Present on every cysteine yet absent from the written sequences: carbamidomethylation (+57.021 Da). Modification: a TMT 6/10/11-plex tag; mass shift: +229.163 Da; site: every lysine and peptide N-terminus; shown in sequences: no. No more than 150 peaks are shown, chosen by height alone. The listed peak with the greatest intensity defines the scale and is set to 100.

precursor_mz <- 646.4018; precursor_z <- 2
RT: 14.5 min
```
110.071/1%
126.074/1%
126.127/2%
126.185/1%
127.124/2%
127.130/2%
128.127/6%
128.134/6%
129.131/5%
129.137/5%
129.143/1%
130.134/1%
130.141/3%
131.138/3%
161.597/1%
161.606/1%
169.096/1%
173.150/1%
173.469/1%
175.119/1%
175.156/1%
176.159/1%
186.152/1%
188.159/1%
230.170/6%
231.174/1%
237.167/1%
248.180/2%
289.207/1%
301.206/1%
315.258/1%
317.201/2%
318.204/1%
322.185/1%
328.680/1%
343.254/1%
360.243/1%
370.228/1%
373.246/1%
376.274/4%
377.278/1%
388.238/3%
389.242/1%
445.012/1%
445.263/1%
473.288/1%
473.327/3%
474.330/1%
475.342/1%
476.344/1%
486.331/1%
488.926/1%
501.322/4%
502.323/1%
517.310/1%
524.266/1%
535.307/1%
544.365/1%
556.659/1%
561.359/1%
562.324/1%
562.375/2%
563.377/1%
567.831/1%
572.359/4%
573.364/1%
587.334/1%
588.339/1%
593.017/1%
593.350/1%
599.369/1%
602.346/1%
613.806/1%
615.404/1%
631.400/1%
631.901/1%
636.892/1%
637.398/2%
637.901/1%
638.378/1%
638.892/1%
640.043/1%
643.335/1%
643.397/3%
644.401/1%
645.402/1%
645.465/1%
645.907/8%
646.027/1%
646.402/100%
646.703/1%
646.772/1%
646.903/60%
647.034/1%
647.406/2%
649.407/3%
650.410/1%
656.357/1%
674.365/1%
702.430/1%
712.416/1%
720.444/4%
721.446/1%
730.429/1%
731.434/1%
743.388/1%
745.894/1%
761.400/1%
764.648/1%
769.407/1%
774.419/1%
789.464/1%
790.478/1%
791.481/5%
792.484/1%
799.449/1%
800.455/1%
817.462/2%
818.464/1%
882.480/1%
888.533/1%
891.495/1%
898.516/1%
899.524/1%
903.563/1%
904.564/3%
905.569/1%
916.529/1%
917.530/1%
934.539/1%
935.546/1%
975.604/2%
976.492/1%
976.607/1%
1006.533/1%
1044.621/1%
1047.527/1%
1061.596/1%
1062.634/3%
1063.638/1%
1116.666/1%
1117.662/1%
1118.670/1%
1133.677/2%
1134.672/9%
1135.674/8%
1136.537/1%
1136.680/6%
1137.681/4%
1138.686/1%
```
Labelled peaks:
376.27	y1 +K
475.34	y2 +V
562.38	y3 +S
649.41	y4 +S
720.44	y5 +A
791.48	y6 +A
904.56	y7 +L
975.60	y8 +A
317.20	b1 +S
388.24	b2 +A
501.32	b3 +L
572.36	b4 +A
643.40	b5 +A
730.43	b6 +S
817.46	b7 +S
916.53	b8 +V
544.37	y3-H2O
631.40	y4-H2O
702.43	y5-H2O
370.23	b2-H2O
712.42	b6-H2O
799.45	b7-H2O
898.52	b8-H2O
289.21	a1
360.24	a2
473.33	a3
615.40	a5
789.46	a7
888.53	a8
637.40	parent-H2O++
646.40	parent++
230.17	cleaved tag
126.13	reporter
127.12	reporter
127.13	reporter
128.13	reporter
128.13	reporter
129.13	reporter
129.14	reporter
129.14	reporter
130.13	reporter
130.14	reporter
131.14	reporter
231.17	cleaved tag 13C
318.20	b1 13C
377.28	y1 13C
389.24	b2 13C
474.33	a3 13C
476.34	y2 13C
502.32	b3 13C
563.38	y3 13C
573.36	b4 13C
637.90	parent-H2O++ 13C
644.40	b5 13C
645.40	b5 13C2
646.90	parent++ 13C
647.41	parent++ 13C2
650.41	y4 13C
721.45	y5 13C
731.43	b6 13C
792.48	y6 13C
800.46	b7-H2O 13C
818.46	b7 13C
899.52	b8-H2O 13C
905.57	y7 13C
917.53	b8 13C
976.61	y8 13C
Call: SALAASSVK (confident, 99%)
Modifications: only the fixed ones | Elemental formula: C51[13C]8H104N12[15N]2O17 | Calculated monoisotopic mass: 1290.7913 Da | Mass error: -1.7 ppm | Backbone bonds with an ion: 8 of 8 | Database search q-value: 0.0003 | Protein's organism: Chaetomium thermophilum | Precursor neutral mass: 1290.789 Da | Residues whose order the peaks leave open: none

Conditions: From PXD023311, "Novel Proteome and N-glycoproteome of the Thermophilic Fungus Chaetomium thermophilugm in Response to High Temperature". The specimen is from Thermochaetoides thermophila. Experimental condition: strain: CGMCC 3.17990; material: mycelium; medium: CCM medium; time: 3 days growth; temperature: 30, 50 and 55 °C mixed in one TMT set; fraction: 18. Proteins were digested with trypsin. The instrument was Q Exactive Plus, and the fragmentation method was HCD.